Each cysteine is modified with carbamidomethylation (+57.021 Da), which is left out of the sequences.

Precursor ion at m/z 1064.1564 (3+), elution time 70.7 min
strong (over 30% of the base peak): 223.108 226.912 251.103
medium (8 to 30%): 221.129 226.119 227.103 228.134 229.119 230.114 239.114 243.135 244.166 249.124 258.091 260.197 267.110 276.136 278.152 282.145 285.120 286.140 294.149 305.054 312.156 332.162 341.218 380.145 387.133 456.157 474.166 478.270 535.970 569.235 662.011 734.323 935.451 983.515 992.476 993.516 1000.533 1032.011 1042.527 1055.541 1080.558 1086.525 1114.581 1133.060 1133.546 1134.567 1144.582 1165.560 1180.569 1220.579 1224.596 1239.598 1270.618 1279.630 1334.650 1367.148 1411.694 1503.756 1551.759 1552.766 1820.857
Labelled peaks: b5-H2O at 569.24, b3 at 387.13, b4 at 474.17, y9 at 1086.53, b4-H2O at 456.16, y25^3 at 935.45, b6 at 734.32, b2 at 258.09, y2 at 278.15, y22-NH3^2 at 1220.58, y14+i at 1552.77, y4 at 478.27, y17-CH4SO at 1820.86, y14 at 1551.76
Peptide: CPESLFQPSFLGM[Oxidation]ESAGIHETTYNSIMK
Certainty: 0.90
Modifications: oxidation on M13 | Formula: C139H212N34O46S3 | Calculated mass: 3189.4457 Da | Intensity explained: 19% | Bond coverage: 8 of 27 | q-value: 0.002 | Measured neutral mass: 3189.447 Da | Order not fixed by the main ion series: C1-P2, L5-F6, Q7-E14, S15-H19, E20-N24, S25-I26, M27-K28

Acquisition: This sample is of Doryteuthis pealeii origin. The protease used was trypsin. How were the spectra acquired? On Orbitrap Exploris 480, using HCD.